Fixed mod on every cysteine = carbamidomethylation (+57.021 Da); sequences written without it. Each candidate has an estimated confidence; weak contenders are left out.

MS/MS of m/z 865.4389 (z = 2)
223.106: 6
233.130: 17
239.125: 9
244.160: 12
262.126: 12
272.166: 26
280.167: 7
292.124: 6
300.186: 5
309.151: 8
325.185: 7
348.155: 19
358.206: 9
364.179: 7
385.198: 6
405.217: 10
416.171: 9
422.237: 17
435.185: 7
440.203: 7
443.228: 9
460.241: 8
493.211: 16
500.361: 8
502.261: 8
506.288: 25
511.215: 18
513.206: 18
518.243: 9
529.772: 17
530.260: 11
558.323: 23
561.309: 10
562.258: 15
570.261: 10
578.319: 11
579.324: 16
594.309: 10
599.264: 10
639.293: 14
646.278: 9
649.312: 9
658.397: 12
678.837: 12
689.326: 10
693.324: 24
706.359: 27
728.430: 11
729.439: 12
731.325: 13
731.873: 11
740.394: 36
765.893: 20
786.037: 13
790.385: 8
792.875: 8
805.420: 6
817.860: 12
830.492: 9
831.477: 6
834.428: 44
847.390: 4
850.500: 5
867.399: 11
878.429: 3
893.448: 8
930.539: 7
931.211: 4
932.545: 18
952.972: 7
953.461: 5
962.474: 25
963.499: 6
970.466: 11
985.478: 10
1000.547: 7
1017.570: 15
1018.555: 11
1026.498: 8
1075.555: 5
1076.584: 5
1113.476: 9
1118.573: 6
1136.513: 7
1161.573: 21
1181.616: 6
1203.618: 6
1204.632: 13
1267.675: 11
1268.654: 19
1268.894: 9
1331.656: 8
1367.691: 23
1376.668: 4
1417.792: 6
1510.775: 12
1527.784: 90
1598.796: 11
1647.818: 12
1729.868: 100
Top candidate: SYLYQLQQEAPHPR (99%)
PTMs: none
Matched intensity: 19%
Cleavages seen: 9 of 13
Source protein: N-chimaerin (CHN1, P15882)
Organism: Homo sapiens
Neutral mass: 1728.863 Da
Order not shown by the fragments: S1-Y2, E9-A10, P11-H12, P13-R14
Peak identities:
| m/z | ion |
|---|---|
| 223.106 | a2 |
| 272.166 | y2 |
| 364.179 | b3 |
| 506.288 | y4 |
| 529.772 | y9-17^2+ |
| 689.326 | y6-17 |
| 706.359 | y6 |
| 731.873 | y12-17^2+ |
| 740.394 | y12^2+ |
| 834.428 | y7 |
| 878.429 | b7-18 |
| 962.474 | y8 |
| 1075.555 | y9 |
| 1136.513 | b9-17 |
| 1203.618 | y10 |

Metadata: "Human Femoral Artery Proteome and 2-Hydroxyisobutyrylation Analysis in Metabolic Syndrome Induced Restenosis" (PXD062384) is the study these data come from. This sample is of Homo sapiens origin. The digestion used trypsin. Acquisition instrument: timsTOF Pro. Where isotope peaks gave a fragment's charge, it was converted to its singly charged m/z.